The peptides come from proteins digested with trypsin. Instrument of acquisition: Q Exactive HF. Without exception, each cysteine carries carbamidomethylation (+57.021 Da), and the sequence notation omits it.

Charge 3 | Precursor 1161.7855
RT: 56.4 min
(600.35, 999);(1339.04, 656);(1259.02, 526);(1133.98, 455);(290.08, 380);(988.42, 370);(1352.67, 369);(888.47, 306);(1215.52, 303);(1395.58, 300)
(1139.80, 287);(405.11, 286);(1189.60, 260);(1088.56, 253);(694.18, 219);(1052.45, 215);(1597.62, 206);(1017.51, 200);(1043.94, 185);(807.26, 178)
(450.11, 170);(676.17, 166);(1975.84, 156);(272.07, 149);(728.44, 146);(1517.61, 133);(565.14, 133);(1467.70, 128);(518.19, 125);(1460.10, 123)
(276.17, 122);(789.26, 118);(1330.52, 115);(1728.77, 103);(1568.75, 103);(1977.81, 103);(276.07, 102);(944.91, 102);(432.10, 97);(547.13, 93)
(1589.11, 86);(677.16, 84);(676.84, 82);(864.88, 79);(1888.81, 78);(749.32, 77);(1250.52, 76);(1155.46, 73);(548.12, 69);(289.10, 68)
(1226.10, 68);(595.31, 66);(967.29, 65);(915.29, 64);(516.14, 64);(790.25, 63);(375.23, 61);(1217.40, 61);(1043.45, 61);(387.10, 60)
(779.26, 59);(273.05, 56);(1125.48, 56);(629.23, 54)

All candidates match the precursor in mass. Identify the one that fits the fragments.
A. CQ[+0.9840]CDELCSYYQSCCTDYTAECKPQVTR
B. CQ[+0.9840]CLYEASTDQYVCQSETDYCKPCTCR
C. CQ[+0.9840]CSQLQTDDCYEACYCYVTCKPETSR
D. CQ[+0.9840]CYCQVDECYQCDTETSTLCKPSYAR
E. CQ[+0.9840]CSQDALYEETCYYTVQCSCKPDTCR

Answer: A
Series b and y, matched ions: 35 for A, 4 for B, 5 for C, 4 for D and 4 for E.

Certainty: 99%
Fragment annotation: y5 at 600.35 | y21²⁺ at 1339.04 | y20²⁺ at 1259.02 | y18²⁺ at 1133.98 | b2 at 290.08 | y16²⁺ at 988.42 | y11 at 1352.67 | y7 at 888.47 | y19²⁺ at 1215.52 | y22²⁺ at 1395.58 | int Q[+0.9840]CD at 405.11 | y10 at 1189.60 | y9 at 1088.56 | b5 at 694.18 | y17²⁺ at 1052.45 | y25²⁺ at 1597.62 | y8 at 1017.51 | y17-NH3²⁺ at 1043.94 | b6 at 807.26 | b3 at 450.11 | b5-H2O at 676.17 | y16 at 1975.84 | b2-H2O at 272.07 | y6 at 728.44 | y24²⁺ at 1517.61 | b4 at 565.14 | y12 at 1467.70 | int CDEL at 518.19 | y23²⁺ at 1460.10 | y2 at 276.17 | b6-H2O at 789.26 | y21-NH3²⁺ at 1330.52 | y14 at 1728.77 | y13 at 1568.75 | int CD at 276.07 | y15²⁺ at 944.91 | b3-H2O at 432.10 | b4-H2O at 547.13 | y25-NH3²⁺ at 1589.11 | b5-NH3 at 677.16 | y11²⁺ at 676.84 | y14²⁺ at 864.88 | y15 at 1888.81 | y20-NH3²⁺ at 1250.52 | b4-NH3 at 548.12 | y10²⁺ at 595.31 | b7 at 967.29 | b6-NH3 at 790.25 | y3 at 375.23 | b9 at 1217.40 | y17-H2O²⁺ at 1043.45 | b2-NH3 at 273.05 | y18-NH3²⁺ at 1125.48